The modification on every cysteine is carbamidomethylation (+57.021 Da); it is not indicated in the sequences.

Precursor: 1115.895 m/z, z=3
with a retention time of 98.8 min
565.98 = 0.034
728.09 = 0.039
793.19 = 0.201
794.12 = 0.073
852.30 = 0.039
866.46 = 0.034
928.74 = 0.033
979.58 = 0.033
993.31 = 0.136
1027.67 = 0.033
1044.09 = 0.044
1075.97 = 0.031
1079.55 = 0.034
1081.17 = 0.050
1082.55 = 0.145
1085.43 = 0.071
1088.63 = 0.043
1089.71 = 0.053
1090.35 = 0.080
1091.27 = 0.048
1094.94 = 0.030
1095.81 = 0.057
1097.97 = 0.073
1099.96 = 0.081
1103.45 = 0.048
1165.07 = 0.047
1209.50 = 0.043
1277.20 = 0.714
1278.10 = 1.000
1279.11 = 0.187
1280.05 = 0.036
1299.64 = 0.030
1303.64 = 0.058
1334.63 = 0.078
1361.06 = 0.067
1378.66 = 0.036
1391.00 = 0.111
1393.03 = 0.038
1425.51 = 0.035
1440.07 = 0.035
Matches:
  [Gln->pyro-Glu]-QEEPVNIPQLQQQVETLYHSLLDRAEER	highly likely
Mods: cyclisation to pyroglutamate on the N-terminus
Monoisotopic mass: 3344.6637 Da
Matched intensity: 59%
Bonds covered: 7 of 27
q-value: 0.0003
Neutral mass: 3344.663 Da
Identified fragments:
565.98 = 0.034 "unknown"
728.09 = 0.039 "unknown"
793.19 = 0.201 "b7"
794.12 = 0.073 "b7 13C"
852.30 = 0.039 "unknown"
866.46 = 0.034 "y14^2+"
928.74 = 0.033 "unknown"
979.58 = 0.033 "b17^2+"
993.31 = 0.136 "y25^3+"
1027.67 = 0.033 "unknown"
1044.09 = 0.044 "y17^2+"
1075.97 = 0.031 "unknown"
1079.55 = 0.034 "unknown"
1081.17 = 0.050 "unknown"
1082.55 = 0.145 "unknown"
1085.43 = 0.071 "unknown"
1088.63 = 0.043 "y9"
1089.71 = 0.053 "unknown"
1090.35 = 0.080 "unknown"
1091.27 = 0.048 "unknown"
1094.94 = 0.030 "unknown"
1095.81 = 0.057 "unknown"
1097.97 = 0.073 "unknown"
1099.96 = 0.081 "unknown"
1103.45 = 0.048 "unknown"
1165.07 = 0.047 "unknown"
1209.50 = 0.043 "unknown"
1277.20 = 0.714 "y21^2+"
1278.10 = 1.000 "b22-NH3^2+"
1279.11 = 0.187 "unknown"
1280.05 = 0.036 "unknown"
1299.64 = 0.030 "unknown"
1303.64 = 0.058 "unknown"
1334.63 = 0.078 "unknown"
1361.06 = 0.067 "unknown"
1378.66 = 0.036 "unknown"
1391.00 = 0.111 "y23^2+"
1393.03 = 0.038 "unknown"
1425.51 = 0.035 "unknown"
1440.07 = 0.035 "unknown"

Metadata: Digestion of the proteins employed trypsin. These are CID spectra. Expect fragment mass errors of up to 0.5 m/z.